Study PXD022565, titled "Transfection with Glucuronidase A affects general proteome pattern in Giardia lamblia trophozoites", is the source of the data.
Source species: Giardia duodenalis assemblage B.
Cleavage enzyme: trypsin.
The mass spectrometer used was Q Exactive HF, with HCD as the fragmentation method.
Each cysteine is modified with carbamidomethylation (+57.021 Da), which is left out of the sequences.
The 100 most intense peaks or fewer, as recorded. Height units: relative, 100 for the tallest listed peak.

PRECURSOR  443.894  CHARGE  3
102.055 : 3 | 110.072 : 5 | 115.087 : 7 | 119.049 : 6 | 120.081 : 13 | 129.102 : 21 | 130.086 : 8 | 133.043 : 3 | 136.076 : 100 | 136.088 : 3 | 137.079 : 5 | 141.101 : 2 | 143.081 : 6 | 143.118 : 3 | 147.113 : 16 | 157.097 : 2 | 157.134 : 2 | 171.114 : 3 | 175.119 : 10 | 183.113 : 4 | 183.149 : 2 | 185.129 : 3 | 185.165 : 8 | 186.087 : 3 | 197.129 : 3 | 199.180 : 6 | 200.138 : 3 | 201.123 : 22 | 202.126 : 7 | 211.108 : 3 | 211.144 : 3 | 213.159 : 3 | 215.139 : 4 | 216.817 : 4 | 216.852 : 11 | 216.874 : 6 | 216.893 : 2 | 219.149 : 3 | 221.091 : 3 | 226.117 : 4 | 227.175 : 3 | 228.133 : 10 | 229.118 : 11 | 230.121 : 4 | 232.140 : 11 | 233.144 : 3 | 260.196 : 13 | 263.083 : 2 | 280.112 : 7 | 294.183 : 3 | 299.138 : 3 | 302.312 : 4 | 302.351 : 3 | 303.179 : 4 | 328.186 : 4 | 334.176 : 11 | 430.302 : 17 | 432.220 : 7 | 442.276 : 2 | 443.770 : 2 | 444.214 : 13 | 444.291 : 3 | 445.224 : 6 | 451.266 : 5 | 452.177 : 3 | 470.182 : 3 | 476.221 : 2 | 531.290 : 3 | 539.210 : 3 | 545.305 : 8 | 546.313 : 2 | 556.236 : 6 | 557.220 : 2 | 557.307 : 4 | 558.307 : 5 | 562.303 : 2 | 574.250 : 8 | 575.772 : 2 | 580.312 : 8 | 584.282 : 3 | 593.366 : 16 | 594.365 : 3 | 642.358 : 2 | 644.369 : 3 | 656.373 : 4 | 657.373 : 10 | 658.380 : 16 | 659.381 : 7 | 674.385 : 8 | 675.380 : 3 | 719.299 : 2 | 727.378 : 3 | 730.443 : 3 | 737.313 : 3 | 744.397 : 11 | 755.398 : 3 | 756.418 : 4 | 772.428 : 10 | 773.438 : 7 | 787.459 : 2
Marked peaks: 147.113: y1 +K; 260.196: y2 +I; 430.302: y4 +GI; 593.366: y5 +Y; 756.418: y6 +Y; 574.250: b5; 737.313: b6 +Y; 129.102: y1-H2O; 130.086: y1-NH3; 226.117: b2-NH3; 556.236: b5-H2O; 557.220: b5-NH3; 719.299: b6-H2O; 334.176: internal YGI; 136.076: Y immonium; 137.079: Y immonium iso1; 594.365: y5 iso1
Interpretation: NKDDTYYGIIK
Probability correct: 99%
Formula: C60H92N14O20 | Calculated mass: 1328.6612 Da | Backbone bonds with an ion: 5 of 10 | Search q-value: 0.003 | Observed mass: 1328.660 Da | Order taken from the database: N1-T5, G8-I9